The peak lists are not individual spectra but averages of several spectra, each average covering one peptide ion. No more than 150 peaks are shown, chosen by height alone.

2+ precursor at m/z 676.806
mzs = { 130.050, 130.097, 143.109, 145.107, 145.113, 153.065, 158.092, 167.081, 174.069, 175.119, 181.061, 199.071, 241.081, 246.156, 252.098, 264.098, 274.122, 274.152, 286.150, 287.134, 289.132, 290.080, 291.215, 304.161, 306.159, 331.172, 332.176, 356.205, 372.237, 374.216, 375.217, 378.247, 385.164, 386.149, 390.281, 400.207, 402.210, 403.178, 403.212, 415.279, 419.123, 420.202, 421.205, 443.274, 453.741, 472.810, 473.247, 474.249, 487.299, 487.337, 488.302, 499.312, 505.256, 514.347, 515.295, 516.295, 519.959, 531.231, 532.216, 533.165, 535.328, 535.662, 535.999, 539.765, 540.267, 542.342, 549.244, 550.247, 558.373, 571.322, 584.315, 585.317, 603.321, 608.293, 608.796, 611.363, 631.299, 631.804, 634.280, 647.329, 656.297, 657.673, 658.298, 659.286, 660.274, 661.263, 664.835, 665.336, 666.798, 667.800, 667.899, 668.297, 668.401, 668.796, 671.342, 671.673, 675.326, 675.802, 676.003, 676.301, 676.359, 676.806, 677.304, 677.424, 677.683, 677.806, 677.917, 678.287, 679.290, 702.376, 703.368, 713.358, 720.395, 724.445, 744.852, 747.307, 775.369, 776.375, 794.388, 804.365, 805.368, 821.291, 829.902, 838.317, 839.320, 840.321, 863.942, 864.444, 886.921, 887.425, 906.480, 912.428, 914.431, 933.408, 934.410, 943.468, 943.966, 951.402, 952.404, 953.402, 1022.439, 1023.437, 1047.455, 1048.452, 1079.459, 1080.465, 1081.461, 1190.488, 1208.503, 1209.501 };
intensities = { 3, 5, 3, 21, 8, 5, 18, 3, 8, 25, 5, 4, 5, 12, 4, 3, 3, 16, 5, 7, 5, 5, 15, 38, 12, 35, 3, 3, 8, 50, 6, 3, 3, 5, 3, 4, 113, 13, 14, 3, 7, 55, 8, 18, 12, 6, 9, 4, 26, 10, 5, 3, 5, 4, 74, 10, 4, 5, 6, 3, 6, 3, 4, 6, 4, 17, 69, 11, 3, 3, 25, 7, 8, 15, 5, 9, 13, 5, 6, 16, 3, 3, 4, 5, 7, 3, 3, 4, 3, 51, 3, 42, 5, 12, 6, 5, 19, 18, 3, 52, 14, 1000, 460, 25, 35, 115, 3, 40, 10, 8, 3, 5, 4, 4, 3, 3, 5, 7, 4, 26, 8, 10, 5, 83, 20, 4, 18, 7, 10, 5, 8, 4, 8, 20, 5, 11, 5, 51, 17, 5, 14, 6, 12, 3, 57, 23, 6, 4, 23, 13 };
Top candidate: (itraq4)-EGALC(cam)EENMR
Confidence: 99%
Alternative assignments: nothing close
Molecular formula: C50[13C]3H89N16[15N]O20S2
Order taken from the database: C5-E6
Marked peaks:
- 145.107: intact tag
- 158.092: y1-NH3
- 175.119: y1
- 246.156: a1
- 274.122: LC(cam) internal
- 274.152: b1
- 289.132: y2-NH3
- 290.080: C(cam)E internal
- 306.159: y2
- 331.172: b2
- 332.176: b2 iso1
- 374.216: a3
- 375.217: a3 iso1
- 402.210: b3
- 403.178: y3-NH3
- 403.212: b3 iso1
- 419.123: C(cam)EE internal
- 420.202: y3
- 421.205: y3 iso1
- 487.299: a4
- 488.302: a4 iso1
- 515.295: b4
- 516.295: b4 iso1
- 531.231: y4-H2O
- 532.216: y4-NH3
- 533.165: C(cam)EEN internal
- 549.244: y4
- 550.247: y4 iso1
- 660.274: y5-H2O
- 661.263: y5-NH3
- 667.800: p-H2O++
- 668.297: p-H2O++ iso1
- 668.796: p-H2O++ iso2
- 676.806: p++
- 677.304: p++ iso1
- 677.806: p++ iso2
- 776.375: a6
- 804.365: b6
- 805.368: b6 iso1
- 821.291: y6-NH3
- 838.317: y6
- 839.320: y6 iso1
- 840.321: y6 iso2
- 933.408: b7
- 934.410: b7 iso1
- 951.402: y7
- 952.404: y7 iso1
- 953.402: y7 iso2
- 1022.439: y8
- 1023.437: y8 iso1
- 1047.455: b8
- 1048.452: b8 iso1
- 1079.459: y9
- 1080.465: y9 iso1
- 1081.461: y9 iso2

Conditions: Material from Plasmodium falciparum was analysed. Fragmentation: HCD.